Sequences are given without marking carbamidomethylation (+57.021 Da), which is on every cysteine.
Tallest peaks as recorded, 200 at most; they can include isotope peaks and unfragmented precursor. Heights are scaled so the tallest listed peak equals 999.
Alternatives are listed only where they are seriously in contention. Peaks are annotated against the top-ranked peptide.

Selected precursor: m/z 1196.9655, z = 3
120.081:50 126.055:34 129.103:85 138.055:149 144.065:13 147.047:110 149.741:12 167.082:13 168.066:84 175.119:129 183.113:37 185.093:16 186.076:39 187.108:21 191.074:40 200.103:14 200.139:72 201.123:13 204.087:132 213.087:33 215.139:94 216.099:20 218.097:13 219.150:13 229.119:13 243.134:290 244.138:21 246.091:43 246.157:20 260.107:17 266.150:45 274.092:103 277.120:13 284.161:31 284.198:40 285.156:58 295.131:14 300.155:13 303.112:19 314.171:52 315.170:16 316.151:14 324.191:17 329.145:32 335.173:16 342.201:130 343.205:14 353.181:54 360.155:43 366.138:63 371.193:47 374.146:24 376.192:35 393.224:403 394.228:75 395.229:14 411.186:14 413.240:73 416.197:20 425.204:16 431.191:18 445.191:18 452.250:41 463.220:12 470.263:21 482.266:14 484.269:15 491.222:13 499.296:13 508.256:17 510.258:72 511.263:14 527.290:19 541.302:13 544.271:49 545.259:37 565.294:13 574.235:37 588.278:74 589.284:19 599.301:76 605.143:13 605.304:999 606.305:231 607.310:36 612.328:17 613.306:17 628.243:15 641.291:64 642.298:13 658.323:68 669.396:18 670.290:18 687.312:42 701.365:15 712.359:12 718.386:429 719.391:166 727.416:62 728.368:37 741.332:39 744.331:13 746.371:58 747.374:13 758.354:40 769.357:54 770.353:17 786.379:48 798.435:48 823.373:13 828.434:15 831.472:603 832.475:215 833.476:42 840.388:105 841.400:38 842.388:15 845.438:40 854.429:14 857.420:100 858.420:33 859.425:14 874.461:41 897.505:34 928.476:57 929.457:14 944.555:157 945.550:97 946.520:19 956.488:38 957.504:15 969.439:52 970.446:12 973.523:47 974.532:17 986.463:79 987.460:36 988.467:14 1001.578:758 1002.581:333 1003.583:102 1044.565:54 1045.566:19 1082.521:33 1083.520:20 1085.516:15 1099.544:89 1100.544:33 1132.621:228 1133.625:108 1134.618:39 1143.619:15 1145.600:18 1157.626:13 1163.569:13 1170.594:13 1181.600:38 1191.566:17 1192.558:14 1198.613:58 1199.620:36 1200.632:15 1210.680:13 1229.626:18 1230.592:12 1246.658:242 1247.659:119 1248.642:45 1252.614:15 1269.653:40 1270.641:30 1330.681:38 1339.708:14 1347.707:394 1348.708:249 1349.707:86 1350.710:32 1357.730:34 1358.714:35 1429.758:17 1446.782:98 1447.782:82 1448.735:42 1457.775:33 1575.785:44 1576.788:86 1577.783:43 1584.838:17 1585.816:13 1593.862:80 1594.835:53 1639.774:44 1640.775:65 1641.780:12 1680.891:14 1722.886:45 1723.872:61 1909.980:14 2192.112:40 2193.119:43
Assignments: y_5 at 605.304 | y_9 at 1001.578 | y_7 at 831.472 | y_6 at 718.386 | y_3 at 393.224 | y_12 at 1347.707 | y_9+i at 1002.581 | b_2 at 243.134 | y_12+i at 1348.708 | y_11 at 1246.658 | y_5+i at 606.305 | y_10 at 1132.621 | y_7+i at 832.475 | y_6+i at 719.391 | y_8 at 944.555 | b_3 at 342.201 | y_1 at 175.119 | y_11+i at 1247.659 | y_10+i at 1133.625 | b_8-NH3 at 840.388 | y_9+2i at 1003.583 | b_8 at 857.420 | y_13 at 1446.782 | y_8+i at 945.550 | a_2 at 215.139 | b_10 at 1099.544 | y_12+2i at 1349.707 | y_13+i at 1447.782 | y_14 at 1593.862 | b_9 at 986.463 | PSVSVE internal at 599.301 | y_3+i at 394.228 | y_5-NH3 at 588.278 | b_4 at 413.240 | b_5-NH3 at 510.258 | AK internal at 200.139 | b_6 at 658.323 | b_6-NH3 at 641.291 | b_11 at 1198.613 | VAN internal at 285.156 | b_7-NH3 at 769.357 | AEL internal at 314.171 | b_9-NH3 at 969.439 | imm(F) at 120.081 | b_7 at 786.379 | PSVS internal at 371.193 | y_15 at 1722.886 | PSV-H2O internal at 266.150 | PDF internal at 360.155 | NM internal at 246.091 | y_7+2i at 833.476 | b_12 at 1269.653 | LVA internal at 284.198 | y_10+2i at 1134.618 | y_12-NH3 at 1330.681 | b_11-NH3 at 1181.600 | VT-H2O internal at 183.113 | b_11+i at 1199.620 | y_5+2i at 607.310 | b_9+i at 987.460 | y_3-NH3 at 376.192 | y_25-H2O^2 at 1357.730 | b_8+i at 858.420 | b_10+i at 1100.544 | PD internal at 213.087 | b_10-NH3 at 1082.521 | y_27-NH3^2 at 1457.775 | QAE internal at 329.145 | y_12+3i at 1350.710 | PSV internal at 284.161 | b_2+i at 244.138 | SV internal at 187.108 | PSVSV internal at 470.263 | y_2 at 246.157 | TN internal at 216.099 | b_10-NH3+i at 1083.520 | VANM internal at 416.197 | y_5-NH3+i at 589.284 | NMG internal at 303.112 | y_11-NH3 at 1229.626 | PDFA internal at 431.191 | y_13-NH3 at 1429.758 | MQ internal at 260.107 | b_3-H2O at 324.191 | b_7-NH3+i at 770.353 | y_4 at 508.256 | PS internal at 185.093 | b_12-NH3 at 1252.614 | y_6-NH3 at 701.365 | b_11+2i at 1200.632 | b_16 at 1680.891 | SVE internal at 316.151 | QA internal at 200.103 | b_3+i at 343.205 | b_9+2i at 988.467 | y_3+2i at 395.229 | b_5-NH3+i at 511.263 | b_8+2i at 859.425 | PS-H2O internal at 167.082 | y_4-NH3 at 491.222 | EF internal at 277.120 | b_6-NH3+i at 642.298 | VT internal at 201.123 | NM-CO internal at 218.097 | EV internal at 229.119 | EVA internal at 300.155 | b_9-NH3+i at 970.446 | SVEF internal at 463.220
Top candidate: LEVANMQAELVAKPSVSVEFVTNMGIIIPDFAR
Est. probability: 99%
Modified residues: none
Molecular formula: C161H262N40O48S2
Intensity explained: 76%
Order not shown by the fragments: L1-E2, N5-M6, K13-V16, S17-V18

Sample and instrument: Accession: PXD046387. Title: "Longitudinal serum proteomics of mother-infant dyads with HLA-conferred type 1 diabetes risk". Sample source (organism): Homo sapiens. Recorded for this sample: material: serum; clinical group: HLA-conferred type 1 diabetes risk. Proteins were proteolysed with trypsin. The instrument in this experiment was Q Exactive HF; ions were fragmented by HCD.